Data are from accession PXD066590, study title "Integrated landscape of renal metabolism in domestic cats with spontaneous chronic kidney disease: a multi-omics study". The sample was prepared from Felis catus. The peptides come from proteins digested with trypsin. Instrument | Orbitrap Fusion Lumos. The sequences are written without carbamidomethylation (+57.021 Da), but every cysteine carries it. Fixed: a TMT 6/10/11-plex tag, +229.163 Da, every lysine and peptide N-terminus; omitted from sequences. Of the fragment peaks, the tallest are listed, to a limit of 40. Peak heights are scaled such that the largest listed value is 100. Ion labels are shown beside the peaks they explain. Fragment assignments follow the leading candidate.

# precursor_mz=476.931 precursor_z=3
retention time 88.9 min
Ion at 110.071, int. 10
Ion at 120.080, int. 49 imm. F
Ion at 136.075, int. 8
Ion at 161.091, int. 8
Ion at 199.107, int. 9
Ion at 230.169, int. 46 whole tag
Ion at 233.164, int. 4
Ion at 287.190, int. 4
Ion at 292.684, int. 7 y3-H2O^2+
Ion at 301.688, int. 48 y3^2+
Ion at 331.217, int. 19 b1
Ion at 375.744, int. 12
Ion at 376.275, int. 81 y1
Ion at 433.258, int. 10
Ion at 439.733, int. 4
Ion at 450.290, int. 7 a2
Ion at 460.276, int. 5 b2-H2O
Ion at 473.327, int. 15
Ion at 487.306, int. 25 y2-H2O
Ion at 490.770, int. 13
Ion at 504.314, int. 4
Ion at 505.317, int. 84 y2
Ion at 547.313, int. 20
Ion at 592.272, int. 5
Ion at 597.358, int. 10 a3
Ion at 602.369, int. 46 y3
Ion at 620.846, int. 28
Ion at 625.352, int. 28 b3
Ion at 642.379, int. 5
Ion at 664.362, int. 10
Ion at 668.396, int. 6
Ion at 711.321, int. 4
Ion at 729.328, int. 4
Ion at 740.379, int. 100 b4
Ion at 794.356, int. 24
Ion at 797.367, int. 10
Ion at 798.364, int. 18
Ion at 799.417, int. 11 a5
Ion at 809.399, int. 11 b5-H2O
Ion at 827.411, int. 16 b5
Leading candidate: TFFDSPEK - firm, 99%
Mods: only the fixed ones
Molecular formula: C61[13C]8H103N11[15N]2O19
Calculated monoisotopic mass: 1427.7702 Da
Intensity explained: 72%
Neutral mass: 1427.771 Da
Order not fixed by the main ion series: none